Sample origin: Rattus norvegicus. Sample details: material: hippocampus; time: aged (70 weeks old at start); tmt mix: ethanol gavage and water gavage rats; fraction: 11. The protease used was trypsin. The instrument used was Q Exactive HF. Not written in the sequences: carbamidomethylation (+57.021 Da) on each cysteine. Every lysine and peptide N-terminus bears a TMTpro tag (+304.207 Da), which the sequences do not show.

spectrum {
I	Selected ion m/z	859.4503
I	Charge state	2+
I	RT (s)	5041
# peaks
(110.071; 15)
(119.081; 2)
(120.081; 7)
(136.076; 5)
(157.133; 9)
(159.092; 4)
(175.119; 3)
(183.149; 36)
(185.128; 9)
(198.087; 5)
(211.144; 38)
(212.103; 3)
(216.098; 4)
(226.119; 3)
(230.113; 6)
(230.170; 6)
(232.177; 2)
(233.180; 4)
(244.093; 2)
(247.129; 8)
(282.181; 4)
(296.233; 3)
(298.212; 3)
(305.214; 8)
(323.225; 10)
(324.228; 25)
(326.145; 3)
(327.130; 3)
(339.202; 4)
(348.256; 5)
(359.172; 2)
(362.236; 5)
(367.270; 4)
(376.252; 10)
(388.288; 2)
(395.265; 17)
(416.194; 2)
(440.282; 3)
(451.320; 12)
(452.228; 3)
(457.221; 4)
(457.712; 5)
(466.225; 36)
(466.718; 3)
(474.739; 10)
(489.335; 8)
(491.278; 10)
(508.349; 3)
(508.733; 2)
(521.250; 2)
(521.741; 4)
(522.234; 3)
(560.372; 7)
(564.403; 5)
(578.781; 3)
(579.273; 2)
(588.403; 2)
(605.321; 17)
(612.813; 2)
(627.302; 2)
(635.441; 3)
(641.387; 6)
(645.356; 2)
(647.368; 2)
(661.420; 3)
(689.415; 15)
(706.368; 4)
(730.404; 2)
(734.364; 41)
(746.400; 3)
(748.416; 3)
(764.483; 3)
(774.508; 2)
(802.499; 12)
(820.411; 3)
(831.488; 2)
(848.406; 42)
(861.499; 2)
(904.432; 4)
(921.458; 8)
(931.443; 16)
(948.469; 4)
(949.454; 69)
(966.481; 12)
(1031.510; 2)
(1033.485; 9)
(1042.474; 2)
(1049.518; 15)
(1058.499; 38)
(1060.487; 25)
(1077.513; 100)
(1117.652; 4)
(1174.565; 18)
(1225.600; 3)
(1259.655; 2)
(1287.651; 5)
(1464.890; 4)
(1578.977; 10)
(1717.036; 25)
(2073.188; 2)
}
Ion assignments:
m/z 247.13: y2+ +LD
m/z 641.39: y6+
m/z 362.24: b1+ +G
m/z 491.28: b2+ +E
m/z 605.32: b3+ +N
m/z 734.36: b4+ +E
m/z 848.41: b5+ +N
m/z 949.45: b6+ +T
m/z 1077.51: b7+ +Q
m/z 1174.57: b8+ +P
m/z 1287.65: b9+ +L
m/z 931.44: b6-H2O+
m/z 1060.49: b7-NH3+
m/z 706.37: a4+
m/z 820.41: a5+
m/z 921.46: a6+
m/z 1049.52: a7+
m/z 1259.66: a9+
m/z 298.21: LLA internal
m/z 324.23: PLL internal
m/z 339.20: QPL internal
m/z 395.27: PLLA internal
m/z 508.35: PLLAL internal
m/z 305.21: intact tag
Match: GENENTQPLLALD
ID confidence: 99%
Modifications: only the fixed ones
Chemical formula: C67[13C]7H121N17[15N]2O27
Calculated monoisotopic mass: 1716.8855 Da
Bonds covered: 10 of 12
From protein: Clavesin-1 (Clvs1, A6JFQ6)
Position in protein: 342-354
Taxon: Rattus norvegicus
Observed mass: 1716.886 Da
Order not shown by the fragments: L10-A11, L12-D13